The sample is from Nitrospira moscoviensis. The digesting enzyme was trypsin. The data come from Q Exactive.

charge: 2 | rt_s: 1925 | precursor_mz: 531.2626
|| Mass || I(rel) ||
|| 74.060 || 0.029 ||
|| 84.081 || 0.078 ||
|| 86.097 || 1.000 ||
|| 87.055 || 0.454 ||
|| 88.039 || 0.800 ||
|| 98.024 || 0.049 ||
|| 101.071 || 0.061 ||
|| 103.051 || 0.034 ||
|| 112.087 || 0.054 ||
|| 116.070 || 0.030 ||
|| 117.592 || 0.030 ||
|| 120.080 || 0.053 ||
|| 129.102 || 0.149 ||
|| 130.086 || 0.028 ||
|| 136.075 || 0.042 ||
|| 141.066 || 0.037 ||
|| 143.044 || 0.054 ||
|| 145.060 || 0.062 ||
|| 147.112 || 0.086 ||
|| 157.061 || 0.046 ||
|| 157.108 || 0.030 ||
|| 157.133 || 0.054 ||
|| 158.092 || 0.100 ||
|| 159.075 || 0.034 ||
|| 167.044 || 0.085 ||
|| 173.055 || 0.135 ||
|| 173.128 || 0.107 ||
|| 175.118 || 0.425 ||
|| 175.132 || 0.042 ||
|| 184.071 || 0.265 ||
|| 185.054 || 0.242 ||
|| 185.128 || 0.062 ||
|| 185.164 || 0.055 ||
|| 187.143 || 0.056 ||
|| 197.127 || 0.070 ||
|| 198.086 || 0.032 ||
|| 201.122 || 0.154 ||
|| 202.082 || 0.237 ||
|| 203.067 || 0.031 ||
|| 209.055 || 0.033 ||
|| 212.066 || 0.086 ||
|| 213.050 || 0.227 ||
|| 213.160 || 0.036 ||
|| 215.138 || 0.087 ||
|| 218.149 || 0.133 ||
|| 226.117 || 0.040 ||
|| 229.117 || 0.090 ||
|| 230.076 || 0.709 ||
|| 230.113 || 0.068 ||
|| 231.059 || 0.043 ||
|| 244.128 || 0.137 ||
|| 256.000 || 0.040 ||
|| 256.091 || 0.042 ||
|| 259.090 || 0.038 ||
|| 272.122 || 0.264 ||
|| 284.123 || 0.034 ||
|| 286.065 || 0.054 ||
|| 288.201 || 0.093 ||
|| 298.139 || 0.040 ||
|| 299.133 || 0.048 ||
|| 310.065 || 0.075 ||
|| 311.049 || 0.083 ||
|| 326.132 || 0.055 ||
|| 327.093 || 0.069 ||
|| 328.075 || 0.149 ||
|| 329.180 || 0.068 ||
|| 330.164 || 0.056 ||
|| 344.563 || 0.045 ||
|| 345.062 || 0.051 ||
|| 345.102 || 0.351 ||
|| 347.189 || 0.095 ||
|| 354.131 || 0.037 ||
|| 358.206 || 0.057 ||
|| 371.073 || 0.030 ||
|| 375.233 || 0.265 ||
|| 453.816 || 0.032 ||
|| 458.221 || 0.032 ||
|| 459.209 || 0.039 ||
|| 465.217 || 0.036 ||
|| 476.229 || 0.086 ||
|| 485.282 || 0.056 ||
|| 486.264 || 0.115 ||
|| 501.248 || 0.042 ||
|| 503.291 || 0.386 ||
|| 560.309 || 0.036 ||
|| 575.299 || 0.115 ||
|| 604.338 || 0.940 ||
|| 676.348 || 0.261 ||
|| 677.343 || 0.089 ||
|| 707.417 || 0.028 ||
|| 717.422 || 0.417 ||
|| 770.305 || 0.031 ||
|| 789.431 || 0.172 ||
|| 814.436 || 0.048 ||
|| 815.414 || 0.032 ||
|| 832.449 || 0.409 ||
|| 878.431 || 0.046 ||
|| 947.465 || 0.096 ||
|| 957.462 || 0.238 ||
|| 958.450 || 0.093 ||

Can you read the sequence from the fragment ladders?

The precursor appears at m/z 531.2626 with charge 2+; its neutral mass is 1060.511 Da.

y ladder, read from the C-terminal end, beginning with water plus a proton (19.018):
y1 175.118: +156.100 = R
y2 288.201: +113.083 = L/I
y3 375.233: +87.032 = S
y4 503.291: +128.058 = Q
y5 604.338: +101.047 = T
y6 717.422: +113.084 = L/I
y7 832.449: +115.027 = D
Subtract the last y ion from the whole peptide (MH+): 229.07 = a gap, perhaps D + N

Reading from the N-terminal end, the b series starts at a proton (1.007):
b2 230.076: +229.069 = a gap, perhaps D + N
b3 345.102: +115.026 = D

So far the sequence reads <gap 229.069>DLTQSLR, with masses in place of the unread parts. L stands for leucine or isoleucine, which have the same mass.

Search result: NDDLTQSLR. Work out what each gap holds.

229.069 = ND (calculated 229.070)
Peptide mass: 1060.515 Da (calculated).

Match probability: 99%
Assignments: 74.06 (immonium T), 86.10 (immonium L/I), 87.06 (a1), 88.04 (immonium D), 101.07 (immonium Q), 112.09 (immonium R-NH3), 157.11 (y1-H2O), 158.09 (y1-NH3), 173.13 (internal SL-CO), 175.12 (y1), 187.14 (internal LT-CO), 197.13 (internal LT-H2O), 201.12 (internal SL), 202.08 (a2), 203.07 (internal DD-CO), 212.07 (b2-H2O), 213.05 (b2-NH3), 215.14 (internal LT), 229.12 (internal DL), 230.08 (b2), 230.11 (internal TQ), 231.06 (internal DD), 288.20 (y2), 327.09 (b3-H2O), 328.08 (b3-NH3), 329.18 (internal QSL), 330.16 (internal DLT), 345.10 (b3), 358.21 (y3-NH3), 375.23 (y3), 458.22 (internal DLTQ), 485.28 (y4-H2O), 486.26 (y4-NH3), 503.29 (y4), 604.34 (y5), 717.42 (y6), 814.44 (y7-H2O), 832.45 (y7)